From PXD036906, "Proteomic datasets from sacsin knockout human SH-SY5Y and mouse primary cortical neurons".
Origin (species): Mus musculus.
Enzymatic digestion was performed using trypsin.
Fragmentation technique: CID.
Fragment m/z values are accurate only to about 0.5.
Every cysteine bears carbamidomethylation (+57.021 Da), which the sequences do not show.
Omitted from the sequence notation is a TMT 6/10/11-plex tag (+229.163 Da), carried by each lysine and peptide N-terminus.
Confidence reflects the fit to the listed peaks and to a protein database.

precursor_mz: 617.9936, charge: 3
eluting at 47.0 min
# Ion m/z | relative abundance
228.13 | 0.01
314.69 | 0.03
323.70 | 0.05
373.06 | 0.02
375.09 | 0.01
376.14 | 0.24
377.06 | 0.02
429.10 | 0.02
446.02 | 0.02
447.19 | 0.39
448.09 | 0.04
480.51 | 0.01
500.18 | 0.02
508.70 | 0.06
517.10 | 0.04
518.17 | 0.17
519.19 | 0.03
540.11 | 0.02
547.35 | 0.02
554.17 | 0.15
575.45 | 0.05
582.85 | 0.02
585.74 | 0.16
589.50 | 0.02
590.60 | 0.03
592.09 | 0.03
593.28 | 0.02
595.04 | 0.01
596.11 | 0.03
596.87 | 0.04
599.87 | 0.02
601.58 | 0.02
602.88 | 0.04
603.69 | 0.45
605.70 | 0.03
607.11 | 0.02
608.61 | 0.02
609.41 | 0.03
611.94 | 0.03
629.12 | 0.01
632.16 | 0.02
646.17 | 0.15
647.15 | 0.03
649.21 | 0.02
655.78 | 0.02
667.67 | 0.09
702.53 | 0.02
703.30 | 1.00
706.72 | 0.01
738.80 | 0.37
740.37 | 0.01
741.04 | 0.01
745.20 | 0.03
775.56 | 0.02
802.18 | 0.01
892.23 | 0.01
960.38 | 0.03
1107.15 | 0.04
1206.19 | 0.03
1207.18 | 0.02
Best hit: ETDQPCFVQAAK
Assignment confidence: very high, 99%
Modified residues: only the fixed ones
Elemental formula: C75[13C]8H132N18[15N]2O25S
Calculated mass: 1850.9602 Da
Error: -0.7 ppm
Bond coverage: 7 of 11
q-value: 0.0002
Protein: Tripartite motif-containing protein 46 (Trim46, Q7TNM2)
Protein's organism: Mus musculus
Measured neutral mass: 1850.959 Da
Residues whose order the peaks leave open: E1-Q4, P5-C6
Ion assignments:
y4++: 323.70
y5++: 373.06
y1: 376.14
y1 iso1: 377.06
y2: 447.19
y2 iso1: 448.09
y3: 518.17
y3 iso1: 519.19
b7++: 554.17
y8++: 575.45
b8++: 603.69
precursor-H2O+++: 611.94
y4: 646.17
y4 iso1: 647.15
b9++: 667.67
b10++ or b4: 703.30
b11++: 738.80
y5: 745.20
b6: 960.38
b7: 1107.15